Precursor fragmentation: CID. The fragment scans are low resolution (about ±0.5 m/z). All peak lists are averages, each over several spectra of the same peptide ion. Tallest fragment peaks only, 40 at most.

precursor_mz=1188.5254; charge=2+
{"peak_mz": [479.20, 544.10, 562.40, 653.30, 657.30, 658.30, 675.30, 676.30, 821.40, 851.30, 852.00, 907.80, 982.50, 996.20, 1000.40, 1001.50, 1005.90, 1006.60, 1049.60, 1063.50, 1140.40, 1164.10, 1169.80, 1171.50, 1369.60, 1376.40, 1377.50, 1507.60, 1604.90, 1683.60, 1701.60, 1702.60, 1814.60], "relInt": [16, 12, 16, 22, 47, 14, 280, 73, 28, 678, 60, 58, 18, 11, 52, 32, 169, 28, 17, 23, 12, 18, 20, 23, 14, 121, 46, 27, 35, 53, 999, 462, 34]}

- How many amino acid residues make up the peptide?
  The peptide is 21 residues long.

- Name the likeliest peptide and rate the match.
  SYDPVLPPMPDDIDDEEDSVK
Assignment confidence: confident

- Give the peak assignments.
  - 821.40: y7
- 1376.40: y12
- 1507.60: y13
- 1701.60: y15
- 1814.60: y16
- 907.80: y16(2+)
- 1005.90: y18(2+)
- 1063.50: y19(2+)
- 675.30: b6
- 1000.40: b9
- 1683.60: y15-H2O
- 544.10: b5-H2O
- 657.30: b6-H2O
- 851.30: y15(2+) or b8-H2O
- 658.30: b6-H2O iso1
- 676.30: b6 iso1
- 1001.50: b9 iso1
- 1377.50: y12 iso1
- 1702.60: y15 iso1

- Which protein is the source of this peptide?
  MAGUK p55 subfamily member 7 (Mpp7, Q5U2Y3), residues 118 to 138.